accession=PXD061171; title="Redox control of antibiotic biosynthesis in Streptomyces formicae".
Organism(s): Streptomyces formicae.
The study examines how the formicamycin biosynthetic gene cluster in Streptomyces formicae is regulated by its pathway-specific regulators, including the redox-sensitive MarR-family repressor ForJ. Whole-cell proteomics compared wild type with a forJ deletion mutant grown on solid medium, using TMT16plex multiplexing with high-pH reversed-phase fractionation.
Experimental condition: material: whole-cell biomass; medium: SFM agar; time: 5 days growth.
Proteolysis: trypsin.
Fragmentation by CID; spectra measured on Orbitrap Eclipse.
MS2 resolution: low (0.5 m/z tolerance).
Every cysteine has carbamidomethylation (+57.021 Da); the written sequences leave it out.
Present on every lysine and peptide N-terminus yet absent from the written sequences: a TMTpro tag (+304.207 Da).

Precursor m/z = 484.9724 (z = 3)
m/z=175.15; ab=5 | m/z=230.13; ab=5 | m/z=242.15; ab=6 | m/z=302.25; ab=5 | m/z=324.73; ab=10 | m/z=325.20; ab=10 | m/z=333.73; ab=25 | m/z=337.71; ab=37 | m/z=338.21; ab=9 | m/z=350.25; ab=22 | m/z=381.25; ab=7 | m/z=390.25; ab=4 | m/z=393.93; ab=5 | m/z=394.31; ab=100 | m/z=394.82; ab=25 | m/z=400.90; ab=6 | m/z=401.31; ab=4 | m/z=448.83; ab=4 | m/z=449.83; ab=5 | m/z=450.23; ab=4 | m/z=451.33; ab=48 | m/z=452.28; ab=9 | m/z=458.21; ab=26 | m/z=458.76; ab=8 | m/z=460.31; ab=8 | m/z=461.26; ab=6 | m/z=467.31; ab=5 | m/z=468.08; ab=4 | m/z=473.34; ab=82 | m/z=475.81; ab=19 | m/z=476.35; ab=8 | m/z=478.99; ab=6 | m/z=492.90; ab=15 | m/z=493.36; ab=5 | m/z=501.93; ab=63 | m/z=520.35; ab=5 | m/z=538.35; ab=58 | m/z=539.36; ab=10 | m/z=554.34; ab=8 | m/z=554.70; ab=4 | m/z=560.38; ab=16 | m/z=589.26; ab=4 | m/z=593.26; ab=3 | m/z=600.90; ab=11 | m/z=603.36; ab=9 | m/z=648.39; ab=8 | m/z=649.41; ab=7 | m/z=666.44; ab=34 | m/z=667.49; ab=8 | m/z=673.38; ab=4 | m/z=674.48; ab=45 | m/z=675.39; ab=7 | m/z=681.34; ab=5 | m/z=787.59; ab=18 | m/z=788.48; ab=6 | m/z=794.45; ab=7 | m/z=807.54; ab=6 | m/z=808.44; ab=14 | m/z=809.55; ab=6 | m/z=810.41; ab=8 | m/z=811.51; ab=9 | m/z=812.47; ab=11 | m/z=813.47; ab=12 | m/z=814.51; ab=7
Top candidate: AVQALQSK
Assignment confidence: confident
Modified residues: only the fixed ones
Monoisotopic mass: 1451.8957 Da
Mass error: -0.2 ppm
Backbone bonds with an ion: 5 of 7
Neutral mass: 1451.895 Da
Residues whose order the peaks leave open: A1-Q3
Fragment matches:
451.33,y1
538.35,y2
666.44,y3
333.73,y3^2
390.25,y4^2
603.36,b3
674.48,b4
337.71,b4^2
787.59,b5
394.31,b5^2
458.21,b6^2
501.93,b7^2
520.35,y2-H2O
648.39,y3-H2O
492.90,b7-H2O^2
452.28,y1 13C
667.49,y3 13C
675.39,b4 13C
788.48,b5 13C